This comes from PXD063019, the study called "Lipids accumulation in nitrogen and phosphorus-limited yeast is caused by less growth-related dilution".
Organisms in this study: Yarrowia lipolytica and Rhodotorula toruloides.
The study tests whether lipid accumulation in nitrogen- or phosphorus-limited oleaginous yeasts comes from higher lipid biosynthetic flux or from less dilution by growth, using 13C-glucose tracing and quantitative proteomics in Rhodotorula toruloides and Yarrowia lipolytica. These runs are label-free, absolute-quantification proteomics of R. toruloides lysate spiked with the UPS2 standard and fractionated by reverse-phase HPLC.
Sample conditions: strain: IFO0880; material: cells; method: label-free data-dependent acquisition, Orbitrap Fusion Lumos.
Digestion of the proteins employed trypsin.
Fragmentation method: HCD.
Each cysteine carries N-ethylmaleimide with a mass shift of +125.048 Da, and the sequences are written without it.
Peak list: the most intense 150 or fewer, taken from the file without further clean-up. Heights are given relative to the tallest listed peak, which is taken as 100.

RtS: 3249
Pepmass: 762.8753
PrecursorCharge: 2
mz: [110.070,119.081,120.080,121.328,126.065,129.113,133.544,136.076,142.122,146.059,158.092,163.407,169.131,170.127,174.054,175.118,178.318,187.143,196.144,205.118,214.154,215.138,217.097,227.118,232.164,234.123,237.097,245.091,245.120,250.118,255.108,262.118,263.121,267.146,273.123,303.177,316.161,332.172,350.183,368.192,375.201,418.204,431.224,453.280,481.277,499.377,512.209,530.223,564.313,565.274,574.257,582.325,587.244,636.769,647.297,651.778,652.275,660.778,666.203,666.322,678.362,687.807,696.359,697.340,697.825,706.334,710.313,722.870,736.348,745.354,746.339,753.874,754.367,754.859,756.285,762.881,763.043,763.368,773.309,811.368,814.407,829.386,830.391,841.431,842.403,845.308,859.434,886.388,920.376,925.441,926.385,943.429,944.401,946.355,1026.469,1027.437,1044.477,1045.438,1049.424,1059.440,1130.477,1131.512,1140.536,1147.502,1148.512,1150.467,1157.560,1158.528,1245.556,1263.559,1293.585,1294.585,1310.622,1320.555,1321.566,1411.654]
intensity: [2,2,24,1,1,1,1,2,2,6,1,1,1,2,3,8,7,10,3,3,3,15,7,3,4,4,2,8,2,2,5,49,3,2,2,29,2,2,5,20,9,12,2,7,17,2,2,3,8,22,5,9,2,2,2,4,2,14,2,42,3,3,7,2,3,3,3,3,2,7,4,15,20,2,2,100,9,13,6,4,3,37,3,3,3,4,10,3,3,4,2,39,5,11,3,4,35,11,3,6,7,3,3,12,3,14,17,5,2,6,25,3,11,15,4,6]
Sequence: LTH[Oxidation]LTNYTFDGAR
Confidence: high, 90%
Elemental formula: C67H101N19O22
Calculated monoisotopic mass: 1523.7369 Da
Share of listed intensity explained: 63%
Backbone bonds with an ion: 11 of 12
Precursor neutral mass: 1523.736 Da
Peak assignments:
| m/z | ion |
|---|---|
| 175.118 | y1 |
| 303.177 | y3 |
| 418.204 | y4 |
| 565.274 | y5 |
| 666.322 | y6 |
| 829.386 | y7 |
| 943.429 | y8 |
| 1044.477 | y9 |
| 1157.560 | y10 |
| 1310.622 | y11 |
| 1411.654 | y12 |
| 706.334 | y12++ |
| 215.138 | b2 |
| 368.192 | b3 |
| 481.277 | b4 |
| 582.325 | b5 |
| 696.359 | b6 |
| 859.434 | b7 |
| 158.092 | y1-NH3 |
| 811.368 | y7-H2O |
| 1026.469 | y9-H2O |
| 1027.437 | y9-NH3 |
| 1140.536 | y10-NH3 |
| 1293.585 | y11-NH3 |
| 647.297 | y11-NH3++ |
| 697.825 | y12-NH3++ |
| 350.183 | b3-H2O |
| 564.313 | b5-H2O |
| 678.362 | b6-H2O |
| 841.431 | b7-H2O |
| 842.403 | b7-NH3 |
| 187.143 | a2 |
| 453.280 | a4 |
| 753.874 | parent-H2O++ |
| 754.367 | parent-NH3++ |
| 762.881 | parent++ |
| 237.097 | internal TH[Oxidation]-H2O |
| 255.108 | internal TH[Oxidation] |
| 267.146 | internal H[Oxidation]L |
| 110.070 | H immonium |
| 120.080 | F immonium |
| 129.113 | R immonium |
| 136.076 | Y immonium |
| 830.391 | y7 iso1 |
| 1294.585 | y11-NH3 iso1 |